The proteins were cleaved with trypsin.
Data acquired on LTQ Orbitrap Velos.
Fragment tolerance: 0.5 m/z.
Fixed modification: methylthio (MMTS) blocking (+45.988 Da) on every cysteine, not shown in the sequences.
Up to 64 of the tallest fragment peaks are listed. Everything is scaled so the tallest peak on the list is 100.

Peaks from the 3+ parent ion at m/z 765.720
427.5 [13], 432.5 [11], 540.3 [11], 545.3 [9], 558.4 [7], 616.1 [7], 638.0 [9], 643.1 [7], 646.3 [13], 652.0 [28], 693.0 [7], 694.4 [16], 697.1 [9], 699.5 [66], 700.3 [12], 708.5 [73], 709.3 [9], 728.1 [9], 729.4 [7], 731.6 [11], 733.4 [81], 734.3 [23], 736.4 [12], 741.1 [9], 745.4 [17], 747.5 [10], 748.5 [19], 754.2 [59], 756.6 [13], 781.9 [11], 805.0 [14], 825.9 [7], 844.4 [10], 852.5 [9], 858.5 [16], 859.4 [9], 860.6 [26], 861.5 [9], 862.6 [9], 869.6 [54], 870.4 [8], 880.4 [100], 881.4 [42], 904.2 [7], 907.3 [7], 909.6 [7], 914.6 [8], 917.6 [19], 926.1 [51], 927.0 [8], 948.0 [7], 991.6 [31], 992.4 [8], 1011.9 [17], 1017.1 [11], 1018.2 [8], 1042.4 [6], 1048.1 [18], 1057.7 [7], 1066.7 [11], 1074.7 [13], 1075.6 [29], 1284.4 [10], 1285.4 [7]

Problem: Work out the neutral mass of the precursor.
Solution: From (m/z − 1.00728) × 3 we get 2294.138 Da.

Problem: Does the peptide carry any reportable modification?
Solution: Modifications to report: none.

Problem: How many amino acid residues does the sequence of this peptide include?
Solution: Number of residues: 20.

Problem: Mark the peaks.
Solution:
- y5, 545.3
- y6, 646.3
- y7, 733.4
- y8, 880.4
- y14²⁺, 805.0
- y15²⁺, 869.6
- y16²⁺, 926.1
- y17²⁺, 991.6
- y18²⁺, 1048.1
- b5, 558.4
- b11²⁺, 652.0
- b12²⁺, 708.5
- b13²⁺, 781.9
- b5-H2O, 540.3
- y7+i, 734.3
- y8+i, 881.4

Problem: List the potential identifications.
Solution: EALMIEEEKDNLFSTLDAVK [very high, 99%]